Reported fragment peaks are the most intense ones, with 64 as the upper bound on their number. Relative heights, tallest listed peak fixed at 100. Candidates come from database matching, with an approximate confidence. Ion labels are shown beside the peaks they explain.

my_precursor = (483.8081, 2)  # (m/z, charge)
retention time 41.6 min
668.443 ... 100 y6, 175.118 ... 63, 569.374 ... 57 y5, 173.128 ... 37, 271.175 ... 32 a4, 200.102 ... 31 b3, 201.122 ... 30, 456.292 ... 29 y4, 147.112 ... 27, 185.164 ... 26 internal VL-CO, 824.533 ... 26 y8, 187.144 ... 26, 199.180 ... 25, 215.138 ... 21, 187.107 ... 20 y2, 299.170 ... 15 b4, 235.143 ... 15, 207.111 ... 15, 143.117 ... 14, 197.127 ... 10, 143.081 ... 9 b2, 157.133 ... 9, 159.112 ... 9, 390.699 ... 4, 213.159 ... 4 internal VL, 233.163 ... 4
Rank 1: AAGVVLLRPA [very strong]
Monoisotopic mass: 965.6022 Da | Precursor mass error: -0.6 ppm | Share of listed intensity explained: 53% | Backbone bonds with an ion: 6 of 9 | Precursor neutral mass: 965.602 Da

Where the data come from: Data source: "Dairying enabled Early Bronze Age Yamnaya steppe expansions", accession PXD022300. Sample details: organism: Homo sapiens; material: dental calculus (ancient). Digestion of the proteins employed trypsin. Instrument of acquisition: Q Exactive HF.